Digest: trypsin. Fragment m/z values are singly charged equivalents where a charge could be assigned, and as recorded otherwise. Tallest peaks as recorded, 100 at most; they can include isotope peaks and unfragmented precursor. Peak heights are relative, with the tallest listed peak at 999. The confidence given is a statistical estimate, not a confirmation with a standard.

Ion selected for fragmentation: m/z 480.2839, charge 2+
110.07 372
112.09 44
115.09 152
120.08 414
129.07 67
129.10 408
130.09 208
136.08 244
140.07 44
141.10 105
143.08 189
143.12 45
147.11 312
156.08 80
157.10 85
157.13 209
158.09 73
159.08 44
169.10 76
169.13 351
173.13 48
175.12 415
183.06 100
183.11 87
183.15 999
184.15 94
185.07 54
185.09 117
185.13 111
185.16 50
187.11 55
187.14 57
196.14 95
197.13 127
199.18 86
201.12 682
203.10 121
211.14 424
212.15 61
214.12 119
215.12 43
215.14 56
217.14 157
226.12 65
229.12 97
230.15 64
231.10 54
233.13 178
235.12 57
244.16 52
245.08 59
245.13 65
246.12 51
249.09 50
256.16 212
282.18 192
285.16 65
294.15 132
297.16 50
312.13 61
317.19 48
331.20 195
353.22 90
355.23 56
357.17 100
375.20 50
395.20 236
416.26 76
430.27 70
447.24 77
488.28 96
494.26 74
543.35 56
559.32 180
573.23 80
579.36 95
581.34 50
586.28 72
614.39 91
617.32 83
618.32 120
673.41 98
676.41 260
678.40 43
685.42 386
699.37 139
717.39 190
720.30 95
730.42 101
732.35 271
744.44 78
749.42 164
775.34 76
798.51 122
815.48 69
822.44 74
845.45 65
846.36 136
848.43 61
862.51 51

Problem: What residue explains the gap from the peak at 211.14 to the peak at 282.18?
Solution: A gap of 71.04 fits alanine (A), residue mass 71.04.

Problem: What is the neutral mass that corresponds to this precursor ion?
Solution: Result 958.553 Da; calc: (m/z − 1.00728) × 2.

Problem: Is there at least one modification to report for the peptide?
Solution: Yes, this peptide carries oxidation on M8.

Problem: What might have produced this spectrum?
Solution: PLAALVTM(ox)K (0.99)

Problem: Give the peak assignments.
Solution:
ion	m/z
y(1)-H2O	129.10
y(1)-NH3	130.09
y(1)	147.11
a(2)	183.15
a(2) 13C	184.15
b(2)	211.14
b(2) 13C	212.15
y(2)-CH4SO	230.15
internal-LAA	256.16
b(3)	282.18
y(2)	294.15
y(3)-CH4SO	331.20
b(4)	353.22
internal-AALV	355.23
y(3)	395.20
y(4)-CH4SO	430.27
y(4)	494.26
y(5)-CH4SO	543.35
y(6)-CH4SO	614.39
y(7)-CH4SO	685.42
y(7)	749.42
y(8)-CH4SO	798.51
y(8)	862.51

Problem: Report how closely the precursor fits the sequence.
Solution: The calculated m/z comes out at 480.2833, for an error of +1.2 ppm.

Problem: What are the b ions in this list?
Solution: b2, b3 and b4.

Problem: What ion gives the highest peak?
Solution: At m/z 183.15: a(2), corresponding to the first 2 residues (PL), charge 1+, minus CO.

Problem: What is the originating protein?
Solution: DNA polymerase (LOC118262491, A0A9R0CUN2, Spodoptera frugiperda), residues 995 to 1003 (not unique: other genes encoding it, 2).